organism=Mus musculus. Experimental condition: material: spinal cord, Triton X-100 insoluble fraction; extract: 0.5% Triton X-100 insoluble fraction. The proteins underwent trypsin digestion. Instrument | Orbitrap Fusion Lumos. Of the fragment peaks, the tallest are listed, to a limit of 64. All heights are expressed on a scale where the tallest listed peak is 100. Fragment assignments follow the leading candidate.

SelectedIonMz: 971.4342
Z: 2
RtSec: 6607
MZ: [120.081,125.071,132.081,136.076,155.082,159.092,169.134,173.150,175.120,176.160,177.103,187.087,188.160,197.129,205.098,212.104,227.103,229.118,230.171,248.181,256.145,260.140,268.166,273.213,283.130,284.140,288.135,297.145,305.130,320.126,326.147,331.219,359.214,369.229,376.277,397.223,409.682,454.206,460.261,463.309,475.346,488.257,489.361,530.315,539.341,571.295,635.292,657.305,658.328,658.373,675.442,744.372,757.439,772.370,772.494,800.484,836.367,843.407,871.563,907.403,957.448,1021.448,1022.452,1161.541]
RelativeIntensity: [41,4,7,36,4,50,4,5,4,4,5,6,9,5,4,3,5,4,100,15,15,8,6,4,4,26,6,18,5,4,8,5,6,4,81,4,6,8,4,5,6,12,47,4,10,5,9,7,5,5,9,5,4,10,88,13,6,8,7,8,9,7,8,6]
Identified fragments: 283.130 y2, 359.214 b1, 488.257 b2, 635.292 b3, 836.367 b5, 907.403 b6, 1021.448 b7, 571.295 b3-64, 658.328 b4-64, 772.370 b5-64, 843.407 b6-64, 957.448 b7-64, 1161.541 b9-64, 331.219 a1, 460.261 a2, 120.081 immonium F, 136.076 immonium Y, 159.092 immonium W, 230.171 tag ion, 1022.452 b7 M+1
Call: [TMT6plex]-EEM[Oxidation]SNANFGFTWYT
Confidence in the match: near certain, 99%
Molecular formula: C85[13C]4H121N18[15N]O28S | Monoisotopic mass: 1940.8454 Da | Explained intensity: 40% | Bonds covered: 7 of 13 | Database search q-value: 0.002 | Stretches of unproven order: S4-N5, F8-W12, Y13-T14